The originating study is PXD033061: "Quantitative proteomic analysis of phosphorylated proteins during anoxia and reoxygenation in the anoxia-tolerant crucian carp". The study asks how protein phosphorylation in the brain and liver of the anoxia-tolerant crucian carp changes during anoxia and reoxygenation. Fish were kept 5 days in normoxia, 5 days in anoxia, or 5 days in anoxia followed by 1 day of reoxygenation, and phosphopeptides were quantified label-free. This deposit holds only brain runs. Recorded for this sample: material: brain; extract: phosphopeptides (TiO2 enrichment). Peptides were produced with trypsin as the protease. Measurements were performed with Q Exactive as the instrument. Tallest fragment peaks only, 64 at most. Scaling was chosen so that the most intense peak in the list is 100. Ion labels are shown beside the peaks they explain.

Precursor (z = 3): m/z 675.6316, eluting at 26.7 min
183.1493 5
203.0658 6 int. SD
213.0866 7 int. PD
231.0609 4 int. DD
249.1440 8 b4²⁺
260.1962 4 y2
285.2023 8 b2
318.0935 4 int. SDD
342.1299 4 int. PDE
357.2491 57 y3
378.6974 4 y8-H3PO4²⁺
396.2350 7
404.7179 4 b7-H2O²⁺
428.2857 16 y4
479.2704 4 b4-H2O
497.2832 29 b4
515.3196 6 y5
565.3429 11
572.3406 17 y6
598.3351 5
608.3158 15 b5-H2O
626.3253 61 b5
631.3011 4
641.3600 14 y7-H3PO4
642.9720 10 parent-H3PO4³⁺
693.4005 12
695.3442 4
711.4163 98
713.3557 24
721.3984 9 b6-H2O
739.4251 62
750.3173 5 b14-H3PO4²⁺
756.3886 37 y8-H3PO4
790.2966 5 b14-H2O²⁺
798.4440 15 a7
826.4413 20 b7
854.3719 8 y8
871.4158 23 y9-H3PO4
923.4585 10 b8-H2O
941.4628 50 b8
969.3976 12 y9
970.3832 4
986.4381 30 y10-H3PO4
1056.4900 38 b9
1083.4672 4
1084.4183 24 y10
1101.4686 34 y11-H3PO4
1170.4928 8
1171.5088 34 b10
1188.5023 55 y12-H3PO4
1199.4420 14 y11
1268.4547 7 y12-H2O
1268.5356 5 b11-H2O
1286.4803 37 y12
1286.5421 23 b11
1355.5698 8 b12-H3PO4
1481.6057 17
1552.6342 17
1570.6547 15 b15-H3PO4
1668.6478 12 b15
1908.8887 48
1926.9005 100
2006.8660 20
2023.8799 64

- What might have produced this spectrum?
  RKPDEISDDDDS(+79.97)GSAPLK (secure)

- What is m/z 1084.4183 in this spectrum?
  The peak at m/z 1084.4183 is assigned to y10, which represents the last 10 residues (DDDSGSAPLK), charge 1+.

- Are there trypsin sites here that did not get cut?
  n = 1; after R1.